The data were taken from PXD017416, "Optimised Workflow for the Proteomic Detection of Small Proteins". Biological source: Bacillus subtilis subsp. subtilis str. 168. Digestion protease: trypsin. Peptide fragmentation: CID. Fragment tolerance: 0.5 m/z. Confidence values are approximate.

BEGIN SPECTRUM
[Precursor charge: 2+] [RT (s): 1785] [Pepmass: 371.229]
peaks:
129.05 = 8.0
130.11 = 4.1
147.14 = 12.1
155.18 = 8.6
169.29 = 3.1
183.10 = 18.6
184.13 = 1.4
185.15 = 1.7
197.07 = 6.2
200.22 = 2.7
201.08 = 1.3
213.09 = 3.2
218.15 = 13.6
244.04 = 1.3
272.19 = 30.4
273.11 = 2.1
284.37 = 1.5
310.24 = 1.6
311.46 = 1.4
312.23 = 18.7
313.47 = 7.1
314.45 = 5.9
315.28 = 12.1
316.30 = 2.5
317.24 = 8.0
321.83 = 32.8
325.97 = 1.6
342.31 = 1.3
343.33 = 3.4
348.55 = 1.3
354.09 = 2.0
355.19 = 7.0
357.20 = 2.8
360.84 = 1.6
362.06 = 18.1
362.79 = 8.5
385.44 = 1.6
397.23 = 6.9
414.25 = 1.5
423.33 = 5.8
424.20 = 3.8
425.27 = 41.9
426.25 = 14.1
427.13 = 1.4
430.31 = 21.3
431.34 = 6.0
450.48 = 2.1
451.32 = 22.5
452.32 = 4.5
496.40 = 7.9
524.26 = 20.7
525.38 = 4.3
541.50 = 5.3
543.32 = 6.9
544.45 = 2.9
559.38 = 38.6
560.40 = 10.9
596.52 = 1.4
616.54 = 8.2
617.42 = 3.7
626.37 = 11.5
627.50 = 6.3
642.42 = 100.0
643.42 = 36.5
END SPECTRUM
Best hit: [Delta:H(2)C(2)]-VGELVAK
Confidence: 70%
Other candidates: none in contention
Observed mass: 740.443 Da
Peak labels: y1-H2O at 129.05, y1 at 147.14, a2 at 155.18, b2 at 183.10, y2-H2O at 200.22, y2 at 218.15, b3 at 312.23, y3 at 317.24, prec-H2O^2 at 362.06, a4 at 397.23, b4 at 425.27, b4 isotope at 426.25, y4 at 430.31, y4 isotope at 431.34, b5 at 524.26, b5 isotope at 525.38, y5 at 559.38, y5 isotope at 560.40, y6 at 616.54, y6 isotope at 617.42